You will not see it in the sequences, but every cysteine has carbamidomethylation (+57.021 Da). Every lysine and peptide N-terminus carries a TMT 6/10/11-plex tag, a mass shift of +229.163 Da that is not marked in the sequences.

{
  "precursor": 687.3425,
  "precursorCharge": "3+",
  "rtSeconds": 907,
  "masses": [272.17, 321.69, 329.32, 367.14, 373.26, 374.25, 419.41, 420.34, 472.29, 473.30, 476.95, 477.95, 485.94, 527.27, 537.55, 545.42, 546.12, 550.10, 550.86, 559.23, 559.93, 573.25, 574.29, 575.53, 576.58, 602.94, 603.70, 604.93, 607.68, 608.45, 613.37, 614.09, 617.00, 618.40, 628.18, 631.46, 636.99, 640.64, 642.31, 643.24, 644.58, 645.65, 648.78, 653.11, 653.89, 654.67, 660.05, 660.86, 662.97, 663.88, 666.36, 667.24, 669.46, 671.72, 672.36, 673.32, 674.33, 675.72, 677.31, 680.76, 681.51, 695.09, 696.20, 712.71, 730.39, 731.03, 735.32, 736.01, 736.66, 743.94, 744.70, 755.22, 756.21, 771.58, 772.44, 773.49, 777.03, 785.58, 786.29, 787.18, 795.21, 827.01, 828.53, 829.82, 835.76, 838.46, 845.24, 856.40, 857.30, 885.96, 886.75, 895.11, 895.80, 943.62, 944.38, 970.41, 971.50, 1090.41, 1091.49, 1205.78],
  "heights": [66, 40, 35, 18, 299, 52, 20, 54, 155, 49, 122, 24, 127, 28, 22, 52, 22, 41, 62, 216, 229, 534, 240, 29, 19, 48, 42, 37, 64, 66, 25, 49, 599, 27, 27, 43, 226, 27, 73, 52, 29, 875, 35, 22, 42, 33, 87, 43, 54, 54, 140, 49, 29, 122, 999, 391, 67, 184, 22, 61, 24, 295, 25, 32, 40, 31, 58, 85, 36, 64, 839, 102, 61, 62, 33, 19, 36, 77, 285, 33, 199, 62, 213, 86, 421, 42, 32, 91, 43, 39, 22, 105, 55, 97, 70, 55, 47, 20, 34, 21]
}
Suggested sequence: HCDLTNM(+15.99)DGVVTVTPR [0.99]
PTMs: oxidation on M7
Chemical formula: C82[13C]4H143N24[15N]O29S2
Error: +1.3 ppm
Backbone bonds with an ion: 13 of 15
From protein: Afadin (AFDN, P55196)
Order taken from the database: L4-T5, P15-R16
Assigned peaks: y2 (272.17), y3 (373.26), y4 (472.29), y5 (573.25), y6 (672.36), y8 (828.53), y11++ (602.94), b1 (367.14), b2 (527.27), b3 (642.31), b5 (856.40), b6 (970.41), b6++ (485.94), b7++ (559.23), b8++ (617.00), b9++ (645.65), b10++ (695.09), b11++ (744.70), b12++ (795.21), b14++ (895.11), y9 or b15++ (943.62), y3 13C (374.25), y4 13C (473.30), y5 13C (574.29), y6 13C (673.32), b5 13C (857.30)

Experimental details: Organism(s): Homo sapiens. Sample details: material: cells (streptavidin-enriched proximity-labeled proteins); genotype: doxycycline-inducible AT1R-APEX overexpression; extract: biotin-streptavidin enrichment; method: TMT multiplexed labeling, Orbitrap. Proteins were digested with trypsin. Fragmentation | CID. The fragment scans are low resolution (about ±0.5 m/z).